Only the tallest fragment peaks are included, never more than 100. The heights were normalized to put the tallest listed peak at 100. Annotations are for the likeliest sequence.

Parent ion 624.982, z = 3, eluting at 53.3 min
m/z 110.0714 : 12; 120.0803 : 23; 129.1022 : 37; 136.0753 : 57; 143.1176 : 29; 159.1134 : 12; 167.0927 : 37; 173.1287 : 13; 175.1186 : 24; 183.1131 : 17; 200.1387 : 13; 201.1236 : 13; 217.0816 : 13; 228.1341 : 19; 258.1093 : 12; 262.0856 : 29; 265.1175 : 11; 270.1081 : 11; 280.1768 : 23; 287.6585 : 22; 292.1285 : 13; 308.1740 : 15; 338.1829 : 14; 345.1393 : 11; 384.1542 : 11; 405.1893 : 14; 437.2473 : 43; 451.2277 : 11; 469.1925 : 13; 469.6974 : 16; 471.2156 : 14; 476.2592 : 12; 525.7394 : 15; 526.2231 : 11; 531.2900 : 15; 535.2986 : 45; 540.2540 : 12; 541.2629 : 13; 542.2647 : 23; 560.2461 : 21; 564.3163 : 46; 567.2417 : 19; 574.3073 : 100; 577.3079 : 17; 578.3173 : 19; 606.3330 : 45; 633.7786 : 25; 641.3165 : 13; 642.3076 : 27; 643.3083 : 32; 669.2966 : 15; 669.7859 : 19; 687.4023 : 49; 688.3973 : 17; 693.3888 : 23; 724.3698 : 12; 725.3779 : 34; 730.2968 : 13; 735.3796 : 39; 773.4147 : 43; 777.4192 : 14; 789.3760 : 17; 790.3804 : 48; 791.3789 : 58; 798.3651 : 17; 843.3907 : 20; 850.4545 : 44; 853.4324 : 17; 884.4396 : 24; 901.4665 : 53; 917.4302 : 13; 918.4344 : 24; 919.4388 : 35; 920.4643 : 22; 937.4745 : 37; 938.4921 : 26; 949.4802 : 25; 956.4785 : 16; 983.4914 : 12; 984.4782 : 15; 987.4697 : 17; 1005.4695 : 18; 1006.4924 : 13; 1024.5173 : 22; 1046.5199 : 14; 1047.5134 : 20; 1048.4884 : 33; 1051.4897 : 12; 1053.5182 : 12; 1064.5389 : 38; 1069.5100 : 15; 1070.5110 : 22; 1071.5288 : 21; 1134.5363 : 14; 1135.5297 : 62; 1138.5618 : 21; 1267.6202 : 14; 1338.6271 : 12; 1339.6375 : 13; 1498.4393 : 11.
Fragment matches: 175.1186 -> y1, 338.1829 -> y2, 437.2473 -> y3, 574.3073 -> y4, 287.6585 -> y4++, 687.4023 -> y5, 850.4545 -> y6, 937.4745 -> y7, 1024.5173 -> y8, 1138.5618 -> y9, 1267.6202 -> y10, 1338.6271 -> y11, 308.1740 -> b2, 535.2986 -> b4, 606.3330 -> b5, 735.3796 -> b6, 920.4643 -> y7-NH3, 1006.4924 -> y8-H2O, 405.1893 -> b3-NH3, 918.4344 -> b8-H2O, 919.4388 -> b8-NH3, 1005.4695 -> b9-H2O, 641.3165 -> b11-H2O++, 167.0927 -> a1, 280.1768 -> a2, 110.0714 -> imm(H), 136.0753 -> imm(Y), 1339.6375 -> y11 iso1
Best candidate: H[Carbamidomethyl]LNLAENSSYIHVYR
Probability: 55%
Other candidates: [Carbamidomethyl]-HLNLAENSSYIHVYR, 20%
Same sequence; the site is what is uncertain.
Measured neutral mass: 1871.924 Da

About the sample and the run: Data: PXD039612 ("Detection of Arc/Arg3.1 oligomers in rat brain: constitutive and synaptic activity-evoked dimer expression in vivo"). The sample was sourced from Rattus norvegicus. For digestion, trypsin was used. Instrument and fragmentation method: Orbitrap Exploris 480, HCD.